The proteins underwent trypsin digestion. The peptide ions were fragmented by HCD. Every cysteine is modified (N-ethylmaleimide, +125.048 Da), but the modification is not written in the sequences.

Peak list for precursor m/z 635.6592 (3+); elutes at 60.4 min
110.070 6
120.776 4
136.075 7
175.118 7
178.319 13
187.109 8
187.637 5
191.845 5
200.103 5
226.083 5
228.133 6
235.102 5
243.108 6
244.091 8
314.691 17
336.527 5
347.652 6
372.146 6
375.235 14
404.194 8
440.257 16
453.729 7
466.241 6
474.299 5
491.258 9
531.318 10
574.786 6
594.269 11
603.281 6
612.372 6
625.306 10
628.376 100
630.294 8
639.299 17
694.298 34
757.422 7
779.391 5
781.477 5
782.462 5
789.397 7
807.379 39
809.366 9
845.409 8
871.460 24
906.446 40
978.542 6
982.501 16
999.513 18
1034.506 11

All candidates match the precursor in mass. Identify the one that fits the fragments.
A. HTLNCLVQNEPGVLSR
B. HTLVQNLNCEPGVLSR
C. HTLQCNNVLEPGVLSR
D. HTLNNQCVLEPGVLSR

Candidate A.

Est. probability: 99%
Peak labels:
628.376	y6
906.446	b7
807.379	b6
694.298	b5
871.460	y8
999.513	y9
639.299	b10^2+
314.691	y6^2+
982.501	y9-17
375.235	y3
1034.506	b8
531.318	y5
491.258	y9-18^2+
404.194	b6^2+
244.091	NE internal
630.294	b10-18^2+
757.422	y7
175.118	y1
453.729	b7^2+
243.108	QN internal
228.133	LN internal
574.786	b9^2+
347.652	b5^2+
110.070	immonium H
466.241	b4
226.083	NE-18 internal
474.299	y4